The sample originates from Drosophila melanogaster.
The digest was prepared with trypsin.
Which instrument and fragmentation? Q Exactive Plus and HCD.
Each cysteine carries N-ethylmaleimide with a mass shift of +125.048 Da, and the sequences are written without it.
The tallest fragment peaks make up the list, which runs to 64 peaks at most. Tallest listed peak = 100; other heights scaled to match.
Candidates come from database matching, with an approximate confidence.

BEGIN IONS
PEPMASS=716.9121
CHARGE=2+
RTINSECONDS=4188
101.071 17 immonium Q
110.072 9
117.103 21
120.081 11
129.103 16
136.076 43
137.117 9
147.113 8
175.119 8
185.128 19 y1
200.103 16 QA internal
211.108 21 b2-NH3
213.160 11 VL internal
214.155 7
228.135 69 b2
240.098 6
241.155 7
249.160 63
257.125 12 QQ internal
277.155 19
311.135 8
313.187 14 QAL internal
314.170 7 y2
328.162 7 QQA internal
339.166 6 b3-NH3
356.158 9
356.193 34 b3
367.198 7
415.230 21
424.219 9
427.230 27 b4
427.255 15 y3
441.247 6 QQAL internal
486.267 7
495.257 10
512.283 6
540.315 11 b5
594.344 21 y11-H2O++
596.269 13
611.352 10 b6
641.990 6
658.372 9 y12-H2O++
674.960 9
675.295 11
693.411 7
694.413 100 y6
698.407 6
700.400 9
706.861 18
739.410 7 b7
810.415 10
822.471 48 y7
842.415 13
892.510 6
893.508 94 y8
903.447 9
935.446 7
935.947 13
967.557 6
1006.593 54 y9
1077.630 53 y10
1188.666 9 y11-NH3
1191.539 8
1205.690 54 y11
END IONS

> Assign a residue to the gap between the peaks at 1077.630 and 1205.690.
Spacing 128.060 -> glutamine (Q), residue mass 128.059.

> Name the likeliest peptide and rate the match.
VQQALAQPAVLER[+10.0083], high, 99%

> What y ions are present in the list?
y1, y2, y3, y6, y7, y8, y9, y10 and y11.

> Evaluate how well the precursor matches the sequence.
That is an error of +1.6 ppm, since the calculated m/z is 716.9109.